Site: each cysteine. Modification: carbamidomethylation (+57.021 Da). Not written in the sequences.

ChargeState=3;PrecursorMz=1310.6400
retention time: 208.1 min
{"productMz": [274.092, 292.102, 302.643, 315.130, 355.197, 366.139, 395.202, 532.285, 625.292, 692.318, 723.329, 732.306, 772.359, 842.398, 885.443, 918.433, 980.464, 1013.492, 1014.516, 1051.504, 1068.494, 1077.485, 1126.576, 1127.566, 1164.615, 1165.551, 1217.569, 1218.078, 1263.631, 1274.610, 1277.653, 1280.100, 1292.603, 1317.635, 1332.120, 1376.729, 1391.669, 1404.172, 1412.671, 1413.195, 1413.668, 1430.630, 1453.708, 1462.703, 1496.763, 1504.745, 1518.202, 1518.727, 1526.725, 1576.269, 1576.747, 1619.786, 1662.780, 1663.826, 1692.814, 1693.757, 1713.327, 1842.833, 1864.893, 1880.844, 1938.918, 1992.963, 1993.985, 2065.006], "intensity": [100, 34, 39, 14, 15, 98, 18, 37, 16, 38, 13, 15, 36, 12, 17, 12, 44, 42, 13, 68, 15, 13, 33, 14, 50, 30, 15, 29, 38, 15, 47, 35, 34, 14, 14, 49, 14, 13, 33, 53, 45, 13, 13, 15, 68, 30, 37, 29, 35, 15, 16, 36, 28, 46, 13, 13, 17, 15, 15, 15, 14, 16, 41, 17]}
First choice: ALSTMTSSVQVYNLSQNIQEDDLQ[Deamidated]HLQLFTEYGR
Reliability: 25%
Runners-up: ALSTMTSSVQVYNLSQN[Deamidated]IQEDDLQHLQLFTEYGR, probability 20%; ALSTMTSSVQVYNLSQNIQ[Deamidated]EDDLQHLQLFTEYGR, probability 15%; ALSTMTSSVQVYNLSQNIQEDDLQHLQLFTEYGR via the M+1 peak, probability 15%
Precursor neutral mass: 3928.898 Da
Annotation, taking the likeliest candidate: 395.202 y3, 625.292 y5, 772.359 y6, 885.443 y7, 1013.492 y8, 1126.576 y9, 1263.631 y10, 1864.893 y15, 1992.963 y16, 1218.078 y20²⁺, 1274.610 y21²⁺, 1413.195 y23²⁺, 1462.703 y24²⁺, 1526.725 y25²⁺, 1576.269 y26²⁺, 1619.786 y27²⁺, 692.318 b7, 1165.551 y19-H2O²⁺, 1404.172 y23-H2O²⁺, 1453.708 y24-H2O²⁺, 1518.202 y25-NH3²⁺, 355.197 b4-H2O, 1692.814 b16-H2O

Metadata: Taxon: Homo sapiens. Sample details: strain: OVISE; material: cultured cells; genotype: ARID1A mutant with tet-inducible wild-type ARID1A; treatment: doxycycline (ARID1A induction); dose: 1 µg/ml; time: 96 h; medium: RPMI 1640 with 10% fetal calf serum. Note that fragmentation was by HCD.